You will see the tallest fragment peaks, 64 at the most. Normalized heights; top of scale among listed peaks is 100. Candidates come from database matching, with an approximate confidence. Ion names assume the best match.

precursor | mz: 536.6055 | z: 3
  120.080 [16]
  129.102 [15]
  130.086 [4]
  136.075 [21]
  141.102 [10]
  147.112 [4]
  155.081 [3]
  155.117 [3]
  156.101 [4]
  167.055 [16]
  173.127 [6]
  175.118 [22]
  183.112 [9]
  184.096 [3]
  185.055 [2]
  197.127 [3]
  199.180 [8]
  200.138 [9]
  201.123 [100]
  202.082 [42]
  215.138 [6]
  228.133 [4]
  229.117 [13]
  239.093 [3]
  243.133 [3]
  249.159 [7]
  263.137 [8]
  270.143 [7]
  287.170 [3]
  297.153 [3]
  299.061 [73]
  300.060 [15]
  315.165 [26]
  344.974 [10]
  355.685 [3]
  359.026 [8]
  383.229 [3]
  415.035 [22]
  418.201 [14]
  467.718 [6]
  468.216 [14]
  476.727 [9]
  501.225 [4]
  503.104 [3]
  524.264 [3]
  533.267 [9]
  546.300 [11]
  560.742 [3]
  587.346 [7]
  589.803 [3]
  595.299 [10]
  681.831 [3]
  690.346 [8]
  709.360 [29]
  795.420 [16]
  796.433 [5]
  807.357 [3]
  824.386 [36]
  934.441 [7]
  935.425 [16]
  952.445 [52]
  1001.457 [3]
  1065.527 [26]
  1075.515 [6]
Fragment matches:
ion	m/z
Imm-Y	136.075
y1+	175.118
NL-CO internal	200.138
a2+	201.123
SN internal	202.082
NL internal	228.133
b2+	229.117
LSN-H2O internal	297.153
LSN internal	315.165
y3+	418.201
y7-H2O++	467.718
y7-NH3++	468.216
y7++	476.727
y8-H2O++	524.264
y8++	533.267
y4+	546.300
y11-NH3++	681.831
y11++	690.346
y5+	709.360
y6-NH3+	807.357
y6+	824.386
y7-H2O+	934.441
y7-NH3+	935.425
y7+	952.445
y8+	1065.527
Sequences that fit:
1) DLSNLIQDYKQDR - 99%
Monoisotopic mass: 1606.7951 Da
Intensity explained: 59%
Backbone bonds with an ion: 8 of 12
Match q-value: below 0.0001
Protein: FNBP1 (MEDL_18823, A0A8S3R946)
Location: 100-112
Taxon: Mytilus edulis
Residues the ladder does not order: D1-L2, S3-L5, Q11-D12

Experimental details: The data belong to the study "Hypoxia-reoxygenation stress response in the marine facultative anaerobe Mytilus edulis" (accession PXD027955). Sample: Mytilus edulis. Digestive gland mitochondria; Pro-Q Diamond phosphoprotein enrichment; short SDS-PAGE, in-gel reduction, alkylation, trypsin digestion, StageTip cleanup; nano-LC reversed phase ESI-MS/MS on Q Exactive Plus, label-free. Sample details: material: digestive gland mitochondria; extract: phosphoprotein enrichment; treatment: normoxic control. Digested with trypsin.